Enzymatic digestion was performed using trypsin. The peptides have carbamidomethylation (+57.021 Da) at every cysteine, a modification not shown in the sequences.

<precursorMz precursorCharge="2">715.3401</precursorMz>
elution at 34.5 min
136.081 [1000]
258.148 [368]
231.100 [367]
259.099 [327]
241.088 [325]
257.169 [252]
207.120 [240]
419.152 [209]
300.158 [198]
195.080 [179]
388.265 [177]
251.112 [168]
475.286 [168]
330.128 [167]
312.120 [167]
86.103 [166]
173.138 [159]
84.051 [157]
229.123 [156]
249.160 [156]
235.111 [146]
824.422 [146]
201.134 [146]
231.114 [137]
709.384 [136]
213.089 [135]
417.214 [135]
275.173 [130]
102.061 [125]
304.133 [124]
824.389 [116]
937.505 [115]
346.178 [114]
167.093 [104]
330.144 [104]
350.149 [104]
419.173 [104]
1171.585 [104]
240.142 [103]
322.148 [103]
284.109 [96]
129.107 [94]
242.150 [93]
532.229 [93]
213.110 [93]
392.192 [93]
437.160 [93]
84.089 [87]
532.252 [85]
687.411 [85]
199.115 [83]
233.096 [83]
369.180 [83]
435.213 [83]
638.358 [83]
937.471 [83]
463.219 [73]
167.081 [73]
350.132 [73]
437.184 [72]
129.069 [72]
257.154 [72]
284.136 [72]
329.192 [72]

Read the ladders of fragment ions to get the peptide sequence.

Neutral precursor mass: 1428.666 Da, from m/z 715.3401 at charge 2+.

y series, reading in from the C-terminus, initial value water plus a proton (19.018):
y2 275.173: +256.155 = a gap consistent with K + Q
y3 388.265: +113.092 = L/I
y4 475.286: +87.021 = S
y5 638.358: +163.072 = Y
y6 709.384: +71.026 = A
y7 824.422: +115.038 = D
y8 937.505: +113.083 = L/I
Spacing between the final y ion and MH+: 492.17 = a gap, left open

b series, reading in from the N-terminus, initial value a proton (1.007):
b2 259.099: +258.092 = possibly E + E
b3 330.128: +71.029 = A

Joining the ladders at b 330.128 and y 937.505: 163.05 = Y

Combined: <258.092>AYLDAYSL<256.155>. These steps give only the mass of each gap. Each L may be isoleucine.

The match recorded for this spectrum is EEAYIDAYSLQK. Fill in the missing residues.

Gap 258.092 -> EE (258.085)
Gap 256.155 -> QK (256.154)
Whole peptide: calculated 1428.677 Da, measured 1428.666.

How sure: secure, 99%
Fragment matches: a2 = 231.100; b2-H2O = 241.088; y2-NH3 = 258.148; b2 = 259.099; y2 = 275.173; internal IDA = 300.158; b3-H2O = 312.120; b3 = 330.128; internal DAY = 350.132; y3 = 388.265; internal AYID = 463.219; y4 = 475.286; y5 = 638.358; y6 = 709.384; y7 = 824.422; y8 = 937.505; y10 = 1171.585